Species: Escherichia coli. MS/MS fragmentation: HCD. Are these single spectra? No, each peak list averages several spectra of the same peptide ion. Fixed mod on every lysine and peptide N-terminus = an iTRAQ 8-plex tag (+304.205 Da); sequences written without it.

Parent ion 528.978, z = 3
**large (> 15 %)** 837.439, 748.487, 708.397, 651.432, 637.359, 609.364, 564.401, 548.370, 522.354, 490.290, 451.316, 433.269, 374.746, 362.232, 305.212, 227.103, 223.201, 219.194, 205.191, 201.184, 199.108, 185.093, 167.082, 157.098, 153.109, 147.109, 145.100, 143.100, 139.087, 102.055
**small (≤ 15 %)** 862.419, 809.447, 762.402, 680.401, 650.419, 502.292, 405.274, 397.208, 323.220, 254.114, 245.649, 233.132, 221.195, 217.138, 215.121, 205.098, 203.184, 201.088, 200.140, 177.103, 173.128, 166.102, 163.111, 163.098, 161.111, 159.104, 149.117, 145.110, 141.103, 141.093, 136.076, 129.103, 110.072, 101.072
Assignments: 451.316 [y1 +K] | 564.401 [y2 +L] | 651.432 [y3 +S] | 748.487 [y4 +P] | 374.746 [y4^2] | 433.269 [b1 +Q] | 490.290 [b2 +G] | 637.359 [b3 +F] | 708.397 [b4 +A] | 837.439 [b5 +E] | 405.274 [a1] | 609.364 [a3] | 680.401 [a4] | 809.447 [a5] | 101.072 [imm. Q] | 102.055 [imm. E] | 305.212 [tag ion]
Sequence: QGFAEPSLK
Estimated confidence: very strong, 99%
Runners-up: none
Theoretical neutral mass: 1583.9133 Da
Share of listed intensity explained: 44%
Bond coverage: 8 of 8
Source protein: Glutamine--tRNA ligase (glnS, P00962)
Position in protein: 501-509
Species: Escherichia coli